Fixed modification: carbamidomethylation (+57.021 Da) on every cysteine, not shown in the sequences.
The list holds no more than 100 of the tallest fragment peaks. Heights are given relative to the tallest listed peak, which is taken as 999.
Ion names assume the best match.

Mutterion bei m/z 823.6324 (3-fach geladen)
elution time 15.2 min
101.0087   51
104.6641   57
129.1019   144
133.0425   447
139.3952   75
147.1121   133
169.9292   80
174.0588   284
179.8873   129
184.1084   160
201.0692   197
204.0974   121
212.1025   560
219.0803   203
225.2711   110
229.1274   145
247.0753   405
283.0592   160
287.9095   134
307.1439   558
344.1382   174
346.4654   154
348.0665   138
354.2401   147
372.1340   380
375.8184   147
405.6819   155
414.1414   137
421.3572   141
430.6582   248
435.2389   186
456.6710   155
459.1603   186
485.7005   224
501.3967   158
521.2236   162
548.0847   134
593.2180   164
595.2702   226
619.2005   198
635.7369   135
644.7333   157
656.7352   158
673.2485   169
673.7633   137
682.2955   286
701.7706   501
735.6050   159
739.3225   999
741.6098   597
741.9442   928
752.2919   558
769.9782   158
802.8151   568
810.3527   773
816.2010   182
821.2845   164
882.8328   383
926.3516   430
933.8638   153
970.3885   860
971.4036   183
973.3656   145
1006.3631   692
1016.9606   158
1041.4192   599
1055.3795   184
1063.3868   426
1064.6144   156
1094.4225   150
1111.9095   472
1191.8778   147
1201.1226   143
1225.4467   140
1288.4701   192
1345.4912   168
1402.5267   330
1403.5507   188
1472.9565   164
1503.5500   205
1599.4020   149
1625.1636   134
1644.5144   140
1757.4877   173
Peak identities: 129.10 -> y_1-H2O, 133.04 -> C(cam) immonium, 147.11 -> y_1, 184.11 -> int PN-CO, 212.10 -> int PN, 219.08 -> a_2, 247.08 -> b_2, 307.14 -> y_2, 372.13 -> int PNC, 405.68 -> y_7(2+), 435.24 -> y_3, 485.70 -> y_8(2+), 521.22 -> y_9(2+), 595.27 -> y_4, 635.74 -> y_11-H2O(2+), 673.25 -> y_12(2+), 682.30 -> y_5, 701.77 -> y_13(2+), 739.32 -> y_6, 741.61 -> y_20(3+), 741.94 -> y_20(3+)+i, 752.29 -> y_14(2+), 802.82 -> y_15(2+), 810.35 -> y_7, 882.83 -> y_16(2+), 926.35 -> y_17(2+), 970.39 -> y_8, 1006.36 -> y_18(2+), 1041.42 -> y_9, 1063.39 -> y_19(2+), 1111.91 -> y_20(2+), 1288.47 -> y_11, 1345.49 -> y_12, 1402.53 -> y_13
Likeliest peptide: MDPNCSCTTGGSCACAGSCKCK
ID confidence: 99%
PTMs: only the fixed ones
Molecular formula: C89H149N31O37S7
Precursor error: -0.9 ppm
Cleavages seen: 19 of 21
Neutral mass: 2467.875 Da
Residues the ladder does not order: M1-D2, S12-C13

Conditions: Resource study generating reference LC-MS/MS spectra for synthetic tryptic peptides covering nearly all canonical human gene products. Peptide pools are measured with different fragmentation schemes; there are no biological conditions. How were the ions fragmented? By HCD. Origin: chemical peptide synthesis.